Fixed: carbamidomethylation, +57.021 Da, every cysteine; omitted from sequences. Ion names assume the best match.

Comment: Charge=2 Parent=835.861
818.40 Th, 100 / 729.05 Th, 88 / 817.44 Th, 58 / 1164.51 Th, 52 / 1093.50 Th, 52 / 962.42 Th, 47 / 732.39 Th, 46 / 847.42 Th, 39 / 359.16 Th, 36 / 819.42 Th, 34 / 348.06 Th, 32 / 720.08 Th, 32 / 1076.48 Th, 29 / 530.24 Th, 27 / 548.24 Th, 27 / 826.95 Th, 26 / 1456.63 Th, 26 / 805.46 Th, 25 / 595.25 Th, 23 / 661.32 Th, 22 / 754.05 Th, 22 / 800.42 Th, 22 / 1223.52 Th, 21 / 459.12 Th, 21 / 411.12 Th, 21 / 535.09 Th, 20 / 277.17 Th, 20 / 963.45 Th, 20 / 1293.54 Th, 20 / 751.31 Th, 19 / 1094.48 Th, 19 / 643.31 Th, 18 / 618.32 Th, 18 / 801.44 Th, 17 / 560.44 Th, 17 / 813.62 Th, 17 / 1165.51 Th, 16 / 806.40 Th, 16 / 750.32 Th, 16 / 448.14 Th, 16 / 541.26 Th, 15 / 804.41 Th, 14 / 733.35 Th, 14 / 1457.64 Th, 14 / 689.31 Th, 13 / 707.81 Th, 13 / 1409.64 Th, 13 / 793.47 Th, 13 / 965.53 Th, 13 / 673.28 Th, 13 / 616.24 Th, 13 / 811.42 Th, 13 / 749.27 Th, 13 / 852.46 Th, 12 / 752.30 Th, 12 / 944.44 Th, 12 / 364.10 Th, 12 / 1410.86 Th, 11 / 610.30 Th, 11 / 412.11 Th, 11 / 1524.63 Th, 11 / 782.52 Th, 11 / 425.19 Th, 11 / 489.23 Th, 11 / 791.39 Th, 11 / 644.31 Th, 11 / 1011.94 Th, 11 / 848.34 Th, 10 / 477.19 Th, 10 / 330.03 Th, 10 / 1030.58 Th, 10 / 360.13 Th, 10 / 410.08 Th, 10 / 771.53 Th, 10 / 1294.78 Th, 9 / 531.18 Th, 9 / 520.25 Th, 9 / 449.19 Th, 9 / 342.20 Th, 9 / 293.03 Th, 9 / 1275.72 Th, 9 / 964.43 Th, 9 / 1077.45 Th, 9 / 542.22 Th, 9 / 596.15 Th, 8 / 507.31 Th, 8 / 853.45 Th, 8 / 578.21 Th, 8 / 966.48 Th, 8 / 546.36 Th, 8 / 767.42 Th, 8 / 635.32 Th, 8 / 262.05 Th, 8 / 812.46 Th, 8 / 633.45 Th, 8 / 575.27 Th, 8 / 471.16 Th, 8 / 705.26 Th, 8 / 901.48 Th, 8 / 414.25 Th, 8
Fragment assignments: 262.05 [y2] | 448.14 [y3] | 595.25 [y4] | 732.39 [y5] | 847.42 [y6] | 962.42 [y7] | 1093.50 [y8] | 1164.51 [y9] | 1293.54 [y10] | 1456.63 [y11] | 729.05 [y11++] | 507.31 [b4] | 1076.48 [b9] | 1223.52 [b10] | 1409.64 [b11] | 705.26 [b11++] | 1524.63 [b12] | 944.44 [y7-H2O] | 489.23 [b4-H2O] | 578.21 [b5 or y4-NH3] | 826.95 [parent-H2O++] | 596.15 [y4 M+1] | 733.35 [y5 M+1] | 848.34 [y6 M+1] | 963.45 [y7 M+1] | 1077.45 [b9 M+1] | 1094.48 [y8 M+1] | 1165.51 [y9 M+1] | 1457.64 [y11 M+1]
Top hit: TIYEAMDN(+0.98)HFWDK
Confidence: 0.98
PTMs: deamidation on N8
Calculated monoisotopic mass: 1669.7083 Da
Cleavages seen: 11 of 12
Measured neutral mass: 1669.707 Da

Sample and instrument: Organism(s): Thermaerobacillus caldiproteolyticus. Sample conditions: strain: 1A02591; material: culture supernatant (secretome); medium: casein medium (0.3% casein, 0.2% yeast extract, artificial seawater, pH 7.5); time: 12 h growth at 55°C; extract: TCA/acetone precipitated proteins, trypsin digest; genome: JAEILW000000000. The digestion used trypsin. The spectra come from LTQ Orbitrap Elite, and fragmentation was by CID. Low-resolution MS/MS; allow 0.5 m/z on fragment masses.